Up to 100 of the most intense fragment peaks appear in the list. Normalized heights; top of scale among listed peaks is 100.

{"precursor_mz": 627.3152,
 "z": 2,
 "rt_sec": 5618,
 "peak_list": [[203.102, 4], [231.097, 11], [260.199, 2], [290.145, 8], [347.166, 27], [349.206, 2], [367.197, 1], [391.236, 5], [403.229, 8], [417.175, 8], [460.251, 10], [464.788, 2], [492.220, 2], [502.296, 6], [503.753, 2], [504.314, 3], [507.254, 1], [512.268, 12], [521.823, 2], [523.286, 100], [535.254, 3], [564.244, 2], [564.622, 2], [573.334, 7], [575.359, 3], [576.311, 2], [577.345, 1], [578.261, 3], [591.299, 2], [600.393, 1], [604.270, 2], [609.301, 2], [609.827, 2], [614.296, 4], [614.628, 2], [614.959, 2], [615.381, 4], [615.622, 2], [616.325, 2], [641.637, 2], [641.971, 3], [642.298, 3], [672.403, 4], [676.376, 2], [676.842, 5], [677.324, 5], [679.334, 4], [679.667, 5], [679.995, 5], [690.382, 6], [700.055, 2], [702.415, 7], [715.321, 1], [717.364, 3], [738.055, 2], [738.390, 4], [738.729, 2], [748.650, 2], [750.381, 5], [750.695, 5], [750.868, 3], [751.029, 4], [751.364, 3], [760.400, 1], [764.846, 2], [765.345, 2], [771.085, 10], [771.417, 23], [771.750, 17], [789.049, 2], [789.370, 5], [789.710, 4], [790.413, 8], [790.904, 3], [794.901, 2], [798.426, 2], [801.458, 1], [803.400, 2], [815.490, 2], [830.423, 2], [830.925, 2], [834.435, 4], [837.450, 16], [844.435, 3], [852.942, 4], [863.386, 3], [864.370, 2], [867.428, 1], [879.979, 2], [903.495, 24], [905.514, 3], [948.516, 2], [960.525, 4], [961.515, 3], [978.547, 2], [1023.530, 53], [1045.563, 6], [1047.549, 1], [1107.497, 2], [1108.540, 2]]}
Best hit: TEWFDALMLK (very strong, 99%)
Chemical formula: C59H88N12O16S
Mass error: -0.3 ppm
Matched intensity: 22%
Bonds covered: 6 of 9
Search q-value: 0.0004
Neutral mass: 1252.616 Da
Order taken from the database: T1-E2, A6-L7, L9-K10
Peak identities: y8 at 1023.530, y7 at 837.450, y8(2+) at 512.268, b2 at 231.097, b3 at 417.175, y6 at 690.382, y3 at 391.236, a2 at 203.102, y5 at 575.359, b7 at 863.386, y8-NH3(2+) at 503.753, b4 at 564.244, y2 at 260.199

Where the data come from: Protease: trypsin. Acquisition details: instrument LTQ Orbitrap Velos, fragmentation CID.